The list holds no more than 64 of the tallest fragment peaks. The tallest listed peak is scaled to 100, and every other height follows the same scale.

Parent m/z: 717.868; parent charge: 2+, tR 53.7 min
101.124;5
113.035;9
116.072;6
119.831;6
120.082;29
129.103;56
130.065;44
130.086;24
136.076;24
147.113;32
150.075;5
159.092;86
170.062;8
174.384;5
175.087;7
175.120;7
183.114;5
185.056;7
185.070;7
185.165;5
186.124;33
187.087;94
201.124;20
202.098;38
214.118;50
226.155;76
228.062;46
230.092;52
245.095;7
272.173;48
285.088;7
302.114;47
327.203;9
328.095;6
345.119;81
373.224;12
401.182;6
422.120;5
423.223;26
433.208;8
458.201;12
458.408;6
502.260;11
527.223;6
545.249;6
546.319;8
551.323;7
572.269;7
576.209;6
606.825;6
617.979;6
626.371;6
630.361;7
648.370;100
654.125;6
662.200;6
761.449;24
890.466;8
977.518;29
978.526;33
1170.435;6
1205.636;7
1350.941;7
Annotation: 147.113 (y1), 423.223 (y3), 551.323 (y4), 648.370 (y5), 761.449 (y6), 977.518 (y8), 1205.636 (y10), 230.092 (b1), 345.119 (b2), 458.201 (b3), 129.103 (y1-H2O), 130.086 (y1-NH3), 630.361 (y5-H2O), 527.223 (b4-H2O), 202.098 (a1), 183.114 (internal LS-H2O), 201.124 (internal LS), 226.155 (internal PK), 373.224 (internal PKF), 120.082 (Imm-F), 159.092 (Imm-W), 978.526 (y8 isotope)
Putative peptide: [Carbamyl]-WDLSELPKFEK (confidence 99%)
Intensity explained: 56%
Organism: Homo sapiens
Observed mass: 1433.721 Da
Residues the ladder does not order: S4-E5, F9-E10

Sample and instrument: Species: Homo sapiens. Experimental condition: material: lung tissue; clinical group: lung squamous cell carcinoma tumor; method: label-free LC-MS/MS, Q Exactive, basic reversed-phase fractionation; fraction: bRPLC fraction 01. The sample was digested using trypsin. The method of fragmentation was HCD.